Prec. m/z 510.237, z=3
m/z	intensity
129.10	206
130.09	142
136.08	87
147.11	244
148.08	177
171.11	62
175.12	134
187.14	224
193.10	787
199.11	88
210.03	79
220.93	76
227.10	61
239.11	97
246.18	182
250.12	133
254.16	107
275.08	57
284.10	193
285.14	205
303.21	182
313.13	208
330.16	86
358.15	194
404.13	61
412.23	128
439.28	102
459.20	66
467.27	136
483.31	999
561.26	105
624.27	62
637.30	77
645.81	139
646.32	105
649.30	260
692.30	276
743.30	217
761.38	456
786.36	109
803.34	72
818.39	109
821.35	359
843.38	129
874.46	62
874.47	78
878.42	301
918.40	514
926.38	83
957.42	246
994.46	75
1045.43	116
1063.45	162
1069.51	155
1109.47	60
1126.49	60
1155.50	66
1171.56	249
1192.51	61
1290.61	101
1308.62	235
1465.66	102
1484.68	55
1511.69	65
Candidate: [Carbamidomethyl]-YHTINGHNC[Carbamidomethyl]EVK
Match probability: 65%
Competing matches: YH[Carbamidomethyl]TINGHNC[Carbamidomethyl]EVK 20%
These differ only in where the modification sits.
Measured neutral mass: 1527.689 Da
Interpreted peaks (top candidate):
| m/z | ion |
|---|---|
| 147.11 | y1 |
| 246.18 | y2 |
| 649.30 | y5 |
| 786.36 | y6 |
| 843.38 | y7 |
| 957.42 | y8 |
| 1171.56 | y10 |
| 1308.62 | y11 |
| 358.15 | b2 |
| 459.20 | b3 |
| 994.46 | b8 |
| 129.10 | y1-H2O |
| 130.09 | y1-NH3 |
| 1290.61 | y11-H2O |
| 645.81 | y11-H2O++ |
| 193.10 | a1 |
| 330.16 | a2 |
| 404.13 | internal-NC[Carbamidomethyl]E |
| 136.08 | imm(Y) |

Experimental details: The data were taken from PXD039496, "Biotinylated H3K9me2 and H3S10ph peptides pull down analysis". Material from Mus musculus was analysed. The sample: strain: EGFP-SSC cell line; material: spermatogonial stem cell lysate; treatment: H3S10ph peptide bait; time: 48 h differentiation co-culture; extract: biotin-streptavidin peptide pull-down, on-bead digest. Proteins were subjected to digestion with trypsin. Analysis was carried out on Orbitrap Fusion Lumos. Note that fragments of known charge are reported as if singly charged.